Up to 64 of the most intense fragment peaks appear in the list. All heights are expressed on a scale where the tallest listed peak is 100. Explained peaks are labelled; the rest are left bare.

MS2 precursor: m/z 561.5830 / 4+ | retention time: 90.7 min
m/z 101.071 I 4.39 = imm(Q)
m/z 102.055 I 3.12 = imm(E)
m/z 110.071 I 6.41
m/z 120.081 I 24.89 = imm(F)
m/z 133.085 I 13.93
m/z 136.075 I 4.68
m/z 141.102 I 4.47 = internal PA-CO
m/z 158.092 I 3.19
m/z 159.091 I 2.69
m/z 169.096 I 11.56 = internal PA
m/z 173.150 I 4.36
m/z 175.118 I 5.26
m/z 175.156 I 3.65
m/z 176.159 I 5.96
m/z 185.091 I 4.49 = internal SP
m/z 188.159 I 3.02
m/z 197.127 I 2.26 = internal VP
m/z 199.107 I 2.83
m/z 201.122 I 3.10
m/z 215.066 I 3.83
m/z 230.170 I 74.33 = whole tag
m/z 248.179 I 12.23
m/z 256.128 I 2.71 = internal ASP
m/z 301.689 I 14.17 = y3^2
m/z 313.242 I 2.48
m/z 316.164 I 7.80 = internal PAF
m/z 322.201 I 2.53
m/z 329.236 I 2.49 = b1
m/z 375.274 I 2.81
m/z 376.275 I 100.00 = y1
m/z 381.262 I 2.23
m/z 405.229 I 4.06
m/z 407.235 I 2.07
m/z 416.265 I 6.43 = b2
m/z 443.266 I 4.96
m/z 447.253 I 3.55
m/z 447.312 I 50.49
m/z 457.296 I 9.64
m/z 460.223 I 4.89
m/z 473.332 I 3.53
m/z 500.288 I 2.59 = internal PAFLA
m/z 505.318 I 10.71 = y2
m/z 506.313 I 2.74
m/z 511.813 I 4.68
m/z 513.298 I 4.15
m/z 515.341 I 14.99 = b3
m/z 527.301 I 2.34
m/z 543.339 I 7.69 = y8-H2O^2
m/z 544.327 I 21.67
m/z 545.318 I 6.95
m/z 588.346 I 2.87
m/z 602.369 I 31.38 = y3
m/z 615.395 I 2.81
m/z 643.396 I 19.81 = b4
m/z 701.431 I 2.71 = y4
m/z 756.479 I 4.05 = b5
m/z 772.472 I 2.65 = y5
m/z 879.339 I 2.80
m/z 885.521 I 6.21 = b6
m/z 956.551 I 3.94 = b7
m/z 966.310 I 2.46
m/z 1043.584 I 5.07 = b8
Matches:
1. [TMT6plex]-VSVQLEASPAFLAVPEK[TMT6plex], probability 99%
Modifications: a TMT 6/10/11-plex tag on the N-terminus and a TMT 6/10/11-plex tag on K17
Elemental formula: C98[13C]8H173N21[15N]2O29
Calculated mass: 2242.2979 Da
Matched intensity: 63%
Bonds covered: 13 of 16
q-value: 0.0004
Protein: Alpha-2-macroglobulin (A2M, Q7SIH1)
Position in protein: 826-842

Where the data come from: The sample was prepared from Bos taurus. The study asks how the plasma proteome of dairy cows changes during the transition from late pregnancy to early lactation, and whether it differs between over-conditioned (high body condition score) and normal cows. Plasma from 5 cows per group at days -49, +7 and +21 relative to calving was measured by TMT 10plex quantitative proteomics, with a pooled internal standard in each plex. The peptides come from proteins digested with trypsin. Measured on Q Exactive Plus.